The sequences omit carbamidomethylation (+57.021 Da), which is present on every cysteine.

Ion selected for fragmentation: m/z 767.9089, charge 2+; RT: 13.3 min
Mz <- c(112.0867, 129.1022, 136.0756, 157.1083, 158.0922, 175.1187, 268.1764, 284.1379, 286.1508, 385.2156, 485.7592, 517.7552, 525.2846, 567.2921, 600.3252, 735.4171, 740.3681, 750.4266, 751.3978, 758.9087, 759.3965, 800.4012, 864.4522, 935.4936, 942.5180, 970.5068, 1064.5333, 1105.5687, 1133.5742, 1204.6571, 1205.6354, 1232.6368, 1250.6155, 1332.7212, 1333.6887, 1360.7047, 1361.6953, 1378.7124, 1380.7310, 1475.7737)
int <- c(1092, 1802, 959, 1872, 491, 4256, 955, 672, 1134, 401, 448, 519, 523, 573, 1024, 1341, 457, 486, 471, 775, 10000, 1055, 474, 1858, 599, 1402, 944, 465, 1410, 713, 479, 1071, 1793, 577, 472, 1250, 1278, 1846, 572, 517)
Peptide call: RKWEAEAVYVQR
Confidence: firm, 99%
Could also be: none found
Mods: none
Molecular formula: C69H107N21O19
Calculated monoisotopic mass: 1533.8052 Da
Precursor mass error: -1.3 ppm
Intensity explained: 82%
Cleavages seen: 10 of 11
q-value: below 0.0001
Precursor neutral mass: 1533.803 Da
Peak annotations: {"y1": 175.12, "y6": 735.42, "y7": 864.45, "y8": 935.49, "y9": 1064.53, "y10": 1250.62, "y11": 1378.71, "b4": 600.33, "b6": 800.40, "b8": 970.51, "b8++": 485.76, "b9": 1133.57, "b9++": 567.29, "b10": 1232.64, "b11": 1360.70, "y1-H2O": 157.11, "y1-NH3": 158.09, "y2-NH3": 286.15, "y3-NH3": 385.22, "y11-NH3": 1361.70, "b2-NH3": 268.18, "a8": 942.52, "prec-H2O++": 758.91, "prec-NH3++": 759.40, "R-NH3 immonium": 112.09, "Y immonium": 136.08}

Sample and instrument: The proteins were cleaved with trypsin. Spectra from Orbitrap Exploris 480.